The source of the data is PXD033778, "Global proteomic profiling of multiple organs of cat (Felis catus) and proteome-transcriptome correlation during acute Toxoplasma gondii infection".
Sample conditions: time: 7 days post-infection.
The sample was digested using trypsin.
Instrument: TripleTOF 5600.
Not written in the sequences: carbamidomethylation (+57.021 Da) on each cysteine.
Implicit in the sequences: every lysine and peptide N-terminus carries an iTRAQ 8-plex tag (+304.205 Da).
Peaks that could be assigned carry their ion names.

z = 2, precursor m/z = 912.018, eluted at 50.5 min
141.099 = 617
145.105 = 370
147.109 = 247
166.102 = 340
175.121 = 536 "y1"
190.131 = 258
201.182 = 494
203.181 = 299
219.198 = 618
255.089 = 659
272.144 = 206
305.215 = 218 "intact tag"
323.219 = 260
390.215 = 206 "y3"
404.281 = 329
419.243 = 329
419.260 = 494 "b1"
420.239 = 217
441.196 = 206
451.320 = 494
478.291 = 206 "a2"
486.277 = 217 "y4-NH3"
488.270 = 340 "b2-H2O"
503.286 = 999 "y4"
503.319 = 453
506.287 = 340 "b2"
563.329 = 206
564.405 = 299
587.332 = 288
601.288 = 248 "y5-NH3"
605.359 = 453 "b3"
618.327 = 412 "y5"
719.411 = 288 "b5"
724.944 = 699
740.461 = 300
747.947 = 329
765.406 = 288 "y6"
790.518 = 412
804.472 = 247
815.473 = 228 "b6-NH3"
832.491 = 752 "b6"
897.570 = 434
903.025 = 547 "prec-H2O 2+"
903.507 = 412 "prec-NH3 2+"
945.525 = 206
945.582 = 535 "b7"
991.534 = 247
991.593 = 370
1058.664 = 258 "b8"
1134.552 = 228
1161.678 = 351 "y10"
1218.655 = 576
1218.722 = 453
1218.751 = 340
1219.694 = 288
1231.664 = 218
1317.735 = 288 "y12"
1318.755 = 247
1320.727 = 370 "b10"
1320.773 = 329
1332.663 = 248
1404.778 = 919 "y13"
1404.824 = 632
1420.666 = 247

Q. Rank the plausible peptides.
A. NSVGGLLLFDITNR
Chance of being right: 99%